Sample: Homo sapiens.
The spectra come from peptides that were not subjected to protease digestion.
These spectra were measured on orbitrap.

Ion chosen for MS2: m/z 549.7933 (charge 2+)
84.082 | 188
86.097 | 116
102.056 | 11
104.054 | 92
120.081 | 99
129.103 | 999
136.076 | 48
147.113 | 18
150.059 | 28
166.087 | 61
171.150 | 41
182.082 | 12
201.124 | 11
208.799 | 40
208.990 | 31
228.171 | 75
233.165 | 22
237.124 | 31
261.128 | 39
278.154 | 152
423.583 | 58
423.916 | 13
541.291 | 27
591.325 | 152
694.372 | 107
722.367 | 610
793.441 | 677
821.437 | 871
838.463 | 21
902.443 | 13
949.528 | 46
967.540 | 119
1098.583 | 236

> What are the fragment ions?
150.059 y1 +M, 278.154 y2 +K, 591.325 b5, 722.367 b6 +M, 821.437 b7 +V, 949.528 b8 +K, 261.128 y2-NH3, 694.372 a6, 793.441 a7, 1098.583 p, 228.171 internal-VK, 84.082 imm. K-NH3, 104.054 imm. M, 120.081 imm. F

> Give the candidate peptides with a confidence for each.
VRTSFMVKM
ID confidence: firm
Alternative assignments: -

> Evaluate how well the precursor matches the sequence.
Using the theoretical m/z of 549.7936, one obtains an error of -0.5 ppm.

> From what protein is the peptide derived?
Rho GTPase-activating protein 31 (ARHGAP31, Q2M1Z3), residues 1186 to 1194.

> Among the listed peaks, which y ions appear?
y1 and y2.